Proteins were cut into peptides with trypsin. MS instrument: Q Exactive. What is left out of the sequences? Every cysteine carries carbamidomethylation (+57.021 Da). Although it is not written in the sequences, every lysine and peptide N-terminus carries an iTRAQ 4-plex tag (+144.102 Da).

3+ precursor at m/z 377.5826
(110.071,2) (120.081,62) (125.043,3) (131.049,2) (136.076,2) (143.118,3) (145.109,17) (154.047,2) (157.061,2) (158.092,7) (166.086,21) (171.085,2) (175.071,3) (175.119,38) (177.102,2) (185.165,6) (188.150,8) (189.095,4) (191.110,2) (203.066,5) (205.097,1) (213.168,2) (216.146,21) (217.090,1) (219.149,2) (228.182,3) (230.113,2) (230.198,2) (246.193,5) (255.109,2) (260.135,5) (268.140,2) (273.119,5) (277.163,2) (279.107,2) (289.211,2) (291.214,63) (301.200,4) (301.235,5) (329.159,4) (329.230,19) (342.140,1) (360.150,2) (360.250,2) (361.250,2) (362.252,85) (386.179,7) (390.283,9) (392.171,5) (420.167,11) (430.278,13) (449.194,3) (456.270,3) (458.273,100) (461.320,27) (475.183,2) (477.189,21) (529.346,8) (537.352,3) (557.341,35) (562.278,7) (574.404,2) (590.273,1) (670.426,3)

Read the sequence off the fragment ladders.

The neutral mass is 1129.726 Da for the 3+ precursor at m/z 377.5826.

Start at 19.018 (water plus a proton) and follow the y series from the C-terminus:
y1 291.214: +272.196 = K(+144.10)
y2 362.252: +71.038 = A
y3 461.320: +99.068 = V
y4 574.404: +113.084 = L/I
Last y ion to MH+: 556.33 = a gap that this step does not resolve

b fragments, read from the N-terminus, starting with one proton (1.007):
b1 216.146: +215.139 = A with the terminal +144.10
b2 329.230: +113.084 = L/I
b3 458.273: +129.043 = E
b4 557.341: +99.068 = V
b5 670.426: +113.085 = L/I
Taking water and the last b ion from MH+ leaves 442.30 = a gap that this step does not resolve

The peptide assignment is ALEVLVAK, for which the calculated mass is 1129.731 Da. The masses do not tell L from I, so that choice is not read from the ladders.

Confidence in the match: confident
Fragment annotation: cleaved tag = 145.109, a1 = 188.150, b1 = 216.146, y1 = 291.214, a2 = 301.235, b2 = 329.230, y2 = 362.252, a3 = 430.278, b3 = 458.273, y3 = 461.320, a4 = 529.346, b4 = 557.341, y4 = 574.404, b5 = 670.426